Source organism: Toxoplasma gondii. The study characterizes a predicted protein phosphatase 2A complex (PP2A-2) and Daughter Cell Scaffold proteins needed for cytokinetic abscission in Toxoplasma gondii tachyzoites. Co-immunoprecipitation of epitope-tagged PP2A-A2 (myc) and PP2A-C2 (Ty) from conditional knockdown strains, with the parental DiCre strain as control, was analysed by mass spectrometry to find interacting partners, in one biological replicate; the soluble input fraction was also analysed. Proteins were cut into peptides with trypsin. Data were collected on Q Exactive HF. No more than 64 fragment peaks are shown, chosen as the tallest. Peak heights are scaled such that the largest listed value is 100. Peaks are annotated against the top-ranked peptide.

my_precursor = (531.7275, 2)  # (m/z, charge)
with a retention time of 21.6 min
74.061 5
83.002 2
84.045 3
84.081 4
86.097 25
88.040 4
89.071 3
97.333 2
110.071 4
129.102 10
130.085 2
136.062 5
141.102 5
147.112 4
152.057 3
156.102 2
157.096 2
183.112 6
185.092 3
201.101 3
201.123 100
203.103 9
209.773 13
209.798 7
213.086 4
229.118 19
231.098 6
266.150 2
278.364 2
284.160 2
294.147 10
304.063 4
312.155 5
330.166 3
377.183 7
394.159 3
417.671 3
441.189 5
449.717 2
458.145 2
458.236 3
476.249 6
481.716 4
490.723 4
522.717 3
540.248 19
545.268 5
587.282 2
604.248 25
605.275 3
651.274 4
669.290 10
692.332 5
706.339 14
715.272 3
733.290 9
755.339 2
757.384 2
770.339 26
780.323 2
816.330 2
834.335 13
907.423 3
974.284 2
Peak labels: 74.061 -> Imm-T, 84.045 -> Imm-E-H2O, 84.081 -> Imm-K-NH3, 86.097 -> Imm-L/I, 88.040 -> a1, 129.102 -> y1-H2O, 130.085 -> y1-NH3, 147.112 -> y1, 201.123 -> a2, 203.103 -> internal TE-CO, 213.086 -> internal TE-H2O, 229.118 -> b2, 231.098 -> internal TE, 294.147 -> y2, 312.155 -> b3-H2O, 330.166 -> b3, 377.183 -> y3-CH4SO, 394.159 -> internal TEY, 417.671 -> y6++, 441.189 -> y3, 458.145 -> internal YM(ox)M(ox), 522.717 -> prec-H2O++, 540.248 -> y4-CH4SO, 604.248 -> y4, 669.290 -> y5-CH4SO, 715.272 -> y5-H2O, 733.290 -> y5, 770.339 -> y6-CH4SO, 816.330 -> y6-H2O, 834.335 -> y6
Suggested sequence: DLTEYM(ox)M(ox)K [near certain]
Molecular formula: C44H71N9O17S2 | Calculated mass: 1061.4409 Da | Mass error: -0.5 ppm | Intensity explained: 72% | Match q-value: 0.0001 | Source protein: Actin (ACT1, P53476) | Position in protein: 185-192 | Organism: Toxoplasma gondii | Precursor neutral mass: 1061.440 Da | Stretches of unproven order: D1-L2
Probable second peptide in the scan: GVNTFSPEGR (2+, m/z 532.26): 157.096 -> b2, 458.236 -> y4, 545.268 -> y5, 692.332 -> y6, 907.423 -> y8